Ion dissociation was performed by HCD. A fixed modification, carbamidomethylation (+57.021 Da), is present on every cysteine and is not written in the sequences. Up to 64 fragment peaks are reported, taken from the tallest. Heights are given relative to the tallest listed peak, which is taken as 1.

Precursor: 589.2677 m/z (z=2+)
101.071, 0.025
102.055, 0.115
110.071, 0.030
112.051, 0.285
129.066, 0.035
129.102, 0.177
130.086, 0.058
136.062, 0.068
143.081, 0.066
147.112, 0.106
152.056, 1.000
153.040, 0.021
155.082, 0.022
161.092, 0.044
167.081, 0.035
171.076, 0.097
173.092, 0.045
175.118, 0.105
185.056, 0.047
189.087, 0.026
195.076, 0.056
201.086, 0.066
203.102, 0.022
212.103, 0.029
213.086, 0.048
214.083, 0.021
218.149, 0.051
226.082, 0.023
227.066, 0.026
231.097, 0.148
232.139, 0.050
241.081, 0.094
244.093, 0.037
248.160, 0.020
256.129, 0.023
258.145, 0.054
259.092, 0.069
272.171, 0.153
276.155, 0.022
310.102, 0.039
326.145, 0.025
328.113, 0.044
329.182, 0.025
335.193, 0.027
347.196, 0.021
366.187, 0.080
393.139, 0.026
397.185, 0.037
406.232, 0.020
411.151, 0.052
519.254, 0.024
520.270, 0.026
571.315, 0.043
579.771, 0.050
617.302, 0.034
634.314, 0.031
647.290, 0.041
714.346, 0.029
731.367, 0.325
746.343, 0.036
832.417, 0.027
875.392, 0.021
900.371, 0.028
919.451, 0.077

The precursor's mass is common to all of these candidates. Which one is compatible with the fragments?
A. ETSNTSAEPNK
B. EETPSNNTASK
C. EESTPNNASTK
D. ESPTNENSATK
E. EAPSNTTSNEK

Answer: C (EESTPNNASTK).

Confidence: 99%
Peak assignments: [(147.112, "y1"), (248.160, "y2"), (335.193, "y3"), (406.232, "y4"), (520.270, "y5"), (634.314, "y6"), (731.367, "y7"), (366.187, "y7^2"), (832.417, "y8"), (919.451, "y9"), (259.092, "b2"), (129.102, "y1-H2O"), (130.086, "y1-NH3"), (714.346, "y7-NH3"), (241.081, "b2-H2O"), (328.113, "b3-H2O"), (102.055, "a1"), (231.097, "a2"), (326.145, "int(PNN)"), (397.185, "int(PNNA)")]